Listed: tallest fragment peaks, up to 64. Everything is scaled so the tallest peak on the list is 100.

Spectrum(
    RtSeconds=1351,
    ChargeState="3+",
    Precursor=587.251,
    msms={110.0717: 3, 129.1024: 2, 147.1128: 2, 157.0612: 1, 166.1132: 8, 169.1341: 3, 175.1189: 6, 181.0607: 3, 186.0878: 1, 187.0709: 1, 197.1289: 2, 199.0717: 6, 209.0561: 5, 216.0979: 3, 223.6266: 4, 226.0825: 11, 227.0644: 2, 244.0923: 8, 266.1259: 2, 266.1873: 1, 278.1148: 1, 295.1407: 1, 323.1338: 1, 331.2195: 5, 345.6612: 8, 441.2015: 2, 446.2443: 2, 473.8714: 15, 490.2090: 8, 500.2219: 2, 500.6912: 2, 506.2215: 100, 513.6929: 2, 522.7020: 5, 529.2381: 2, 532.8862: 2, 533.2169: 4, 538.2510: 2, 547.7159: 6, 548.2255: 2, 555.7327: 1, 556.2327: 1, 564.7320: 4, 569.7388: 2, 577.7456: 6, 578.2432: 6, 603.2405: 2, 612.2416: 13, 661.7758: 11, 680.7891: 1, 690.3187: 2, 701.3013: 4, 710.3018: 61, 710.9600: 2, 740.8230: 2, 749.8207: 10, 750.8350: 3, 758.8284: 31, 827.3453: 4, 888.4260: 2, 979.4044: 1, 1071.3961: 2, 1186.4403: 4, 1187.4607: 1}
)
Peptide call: ENPPVEDSSDEDDRR (high, 99%)
Mods: none
Matched intensity: 78%
Protein match: dolichyl-diphosphooligosaccharide--protein glycotransferase (Stt3b, A0ABK0L9F4)
Annotation:
175.1189  y1 +R
331.2195  y2 +R
166.1132  y2^2+
446.2443  y3 +D
223.6266  y3^2+
690.3187  y5 +ED
345.6612  y5^2+
979.4044  y8 +SSD
490.2090  y8^2+
547.7159  y9^2+ +D
612.2416  y10^2+ +E
661.7758  y11^2+ +V
710.3018  y12^2+ +P
473.8714  y12^3+
758.8284  y13^2+ +P
506.2215  y13^3+
244.0923  b2 +EN
603.2405  y10-H2O^2+
701.3013  y12-H2O^2+
749.8207  y13-H2O^2+
226.0825  b2-H2O
227.0644  b2-NH3
323.1338  b3-H2O
216.0979  a2
169.1341  int PV-CO
197.1289  int PV
538.2510  int PPVED

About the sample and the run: Source organism: Rattus norvegicus. Sample conditions: strain: BXH6 recombinant inbred; material: liver; genotype: wild type. The peptides result from digestion with trypsin. Data were collected with HCD fragmentation on Orbitrap Exploris 480.